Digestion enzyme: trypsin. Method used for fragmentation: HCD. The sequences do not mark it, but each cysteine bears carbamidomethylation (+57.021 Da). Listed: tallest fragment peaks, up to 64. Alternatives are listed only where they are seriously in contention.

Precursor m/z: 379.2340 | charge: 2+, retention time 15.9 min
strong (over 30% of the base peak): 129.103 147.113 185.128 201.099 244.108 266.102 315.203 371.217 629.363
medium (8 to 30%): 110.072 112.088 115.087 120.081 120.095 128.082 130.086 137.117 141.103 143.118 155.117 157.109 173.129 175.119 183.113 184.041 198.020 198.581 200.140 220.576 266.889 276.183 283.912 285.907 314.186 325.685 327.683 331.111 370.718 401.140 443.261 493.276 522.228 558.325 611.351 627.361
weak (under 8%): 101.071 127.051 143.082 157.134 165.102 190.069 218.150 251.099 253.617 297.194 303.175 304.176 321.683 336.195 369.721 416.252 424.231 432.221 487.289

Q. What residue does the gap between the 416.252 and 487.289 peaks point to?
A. The peaks are 71.037 apart, matching alanine (A) with residue mass 71.037.

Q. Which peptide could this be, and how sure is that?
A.
1. KAAATPAK	0.99

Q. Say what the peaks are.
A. 147.113 (y1), 218.150 (y2), 315.203 (y3), 416.252 (y4), 487.289 (y5), 558.325 (y6), 629.363 (y7), 200.140 (b2), 443.261 (b5), 611.351 (b7), 129.103 (y1-H2O), 130.086 (y1-NH3), 297.194 (y3-H2O), 183.113 (b2-NH3), 370.718 (precursor-NH3²⁺)